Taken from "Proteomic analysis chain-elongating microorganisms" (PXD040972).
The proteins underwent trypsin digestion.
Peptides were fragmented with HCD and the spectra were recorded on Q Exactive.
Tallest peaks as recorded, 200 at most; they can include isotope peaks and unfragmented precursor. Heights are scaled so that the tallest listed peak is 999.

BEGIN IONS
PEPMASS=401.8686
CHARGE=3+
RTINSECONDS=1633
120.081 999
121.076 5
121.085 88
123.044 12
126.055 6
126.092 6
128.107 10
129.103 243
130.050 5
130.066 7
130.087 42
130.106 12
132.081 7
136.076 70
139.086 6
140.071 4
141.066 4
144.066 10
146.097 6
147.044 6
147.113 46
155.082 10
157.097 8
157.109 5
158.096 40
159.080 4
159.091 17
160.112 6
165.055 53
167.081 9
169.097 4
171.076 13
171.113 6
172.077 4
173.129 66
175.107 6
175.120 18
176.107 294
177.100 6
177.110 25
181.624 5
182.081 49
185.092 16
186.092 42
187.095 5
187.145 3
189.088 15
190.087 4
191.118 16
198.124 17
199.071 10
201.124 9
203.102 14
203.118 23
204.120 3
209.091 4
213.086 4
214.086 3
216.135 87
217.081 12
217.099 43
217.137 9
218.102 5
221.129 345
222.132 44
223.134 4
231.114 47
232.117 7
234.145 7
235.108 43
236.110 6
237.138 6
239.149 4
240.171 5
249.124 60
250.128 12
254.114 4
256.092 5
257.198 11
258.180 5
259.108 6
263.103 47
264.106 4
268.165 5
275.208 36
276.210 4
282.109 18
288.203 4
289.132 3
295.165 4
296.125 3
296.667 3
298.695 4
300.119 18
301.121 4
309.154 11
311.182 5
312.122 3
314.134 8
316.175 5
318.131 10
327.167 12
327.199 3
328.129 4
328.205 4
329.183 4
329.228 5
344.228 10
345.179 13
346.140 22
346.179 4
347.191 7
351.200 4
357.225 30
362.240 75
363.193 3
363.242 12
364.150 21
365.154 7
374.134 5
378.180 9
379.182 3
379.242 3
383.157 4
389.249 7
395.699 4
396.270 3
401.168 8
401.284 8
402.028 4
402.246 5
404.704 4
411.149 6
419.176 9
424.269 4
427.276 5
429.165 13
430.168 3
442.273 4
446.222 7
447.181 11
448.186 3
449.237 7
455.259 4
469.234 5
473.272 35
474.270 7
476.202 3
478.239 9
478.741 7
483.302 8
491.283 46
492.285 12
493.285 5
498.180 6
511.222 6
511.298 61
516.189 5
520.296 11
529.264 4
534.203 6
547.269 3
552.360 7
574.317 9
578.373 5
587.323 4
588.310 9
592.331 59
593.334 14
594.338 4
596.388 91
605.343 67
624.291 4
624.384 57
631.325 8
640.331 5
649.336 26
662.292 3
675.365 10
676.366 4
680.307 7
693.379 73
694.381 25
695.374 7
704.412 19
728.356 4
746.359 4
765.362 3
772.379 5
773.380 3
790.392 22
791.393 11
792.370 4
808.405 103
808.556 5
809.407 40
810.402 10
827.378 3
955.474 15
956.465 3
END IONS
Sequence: FTFDTTESKK
Match probability: 99%
Mods: none | Elemental formula: C54H82N12O19 | Precursor error: +1.7 ppm | Explained intensity: 64% | Precursor neutral mass: 1202.584 Da | Residues the ladder does not order: F1-T2
Ions assigned: imm. F = 120.081; imm. F M+1 = 121.085; y1-H2O = 129.103; y1-NH3 = 130.087; y1 = 147.113; internal TT-CO = 175.107; y3²⁺ = 181.624; internal TT-H2O = 185.092; internal DT-CO = 189.088; internal SK-H2O = 198.124; internal DT-H2O = 199.071; internal TT = 203.102; internal SK = 216.135; internal DT = 217.081; internal SK M+1 = 217.137; a2 = 221.129; a2 M+1 = 222.132; a2 M+2 = 223.134; b2-H2O = 231.114; b2-H2O M+1 = 232.117; internal FD-CO = 235.108; internal FD-CO M+1 = 236.110; y4-H2O²⁺ = 237.138; b2 = 249.124; b2 M+1 = 250.128; y2-H2O = 257.198; y2-NH3 = 258.180; internal FD = 263.103; internal FD M+1 = 264.106; y2 = 275.208; y2 M+1 = 276.210; y5²⁺ = 296.667; internal DTT-H2O = 300.119; internal DTT-H2O M+1 = 301.121; internal DTT = 318.131; internal ESK-H2O = 327.167; y3-H2O = 344.228; internal ESK = 345.179; internal TFD-H2O = 346.140; internal ESK M+1 = 346.179; y6²⁺ = 347.191; y3 = 362.240; y3 M+1 = 363.242; internal TFD = 364.150; internal TFD M+1 = 365.154; b3-H2O = 378.180; b3-H2O M+1 = 379.182; y7-H2O²⁺ = 395.699; y7²⁺ = 404.704; internal TTES = 419.176; internal TESK = 446.222; y8-H2O²⁺ = 469.234; y4-H2O = 473.272; y8²⁺ = 478.239; y8²⁺ M+1 = 478.741; y4 = 491.283; y4 M+1 = 492.285; y4 M+2 = 493.285; b4 = 511.222; y5-H2O = 574.317; y5 = 592.331; y5 M+1 = 593.334; y5 M+2 = 594.338; y6-H2O = 675.365; y6-H2O M+1 = 676.366; y6 = 693.379; y6 M+1 = 694.381; y7-H2O = 790.392; y7-H2O M+1 = 791.393; y7 = 808.405; y7 M+1 = 809.407; y8 = 955.474